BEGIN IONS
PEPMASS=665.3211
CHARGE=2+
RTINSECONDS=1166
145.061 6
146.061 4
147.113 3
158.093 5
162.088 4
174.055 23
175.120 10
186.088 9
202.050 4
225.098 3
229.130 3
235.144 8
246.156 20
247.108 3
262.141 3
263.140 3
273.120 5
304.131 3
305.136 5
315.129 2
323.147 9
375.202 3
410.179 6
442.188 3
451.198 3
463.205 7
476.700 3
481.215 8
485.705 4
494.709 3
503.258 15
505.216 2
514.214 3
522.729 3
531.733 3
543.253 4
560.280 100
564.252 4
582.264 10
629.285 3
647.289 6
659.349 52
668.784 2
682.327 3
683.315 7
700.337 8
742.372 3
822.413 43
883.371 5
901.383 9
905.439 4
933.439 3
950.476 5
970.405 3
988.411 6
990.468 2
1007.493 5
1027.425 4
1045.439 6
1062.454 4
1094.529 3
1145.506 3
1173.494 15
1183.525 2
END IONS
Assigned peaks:
- y1, 147.113
- y2, 262.141
- b5, 629.285
- b6, 742.372
- b7, 905.439
- b9, 1183.525
Proposed peptide: IRDDEIYYDK
Probability: 0.90
Alternatives: nothing close
PTMs: none
Elemental formula: C59H88N14O21
Monoisotopic mass: 1328.6248 Da
Matched intensity: 3%
Bond coverage: 5 of 9

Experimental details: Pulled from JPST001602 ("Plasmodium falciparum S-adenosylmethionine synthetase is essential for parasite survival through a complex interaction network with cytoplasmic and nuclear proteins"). Recorded for this sample: organism: Plasmodium falciparum; strain: NF54; extract: streptavidin pull-down of biotinylated proteins; method: nanoLC-MS/MS Orbitrap Exploris 480 DDA positive mode. Protease used: trypsin. Ions fragmented via HCD.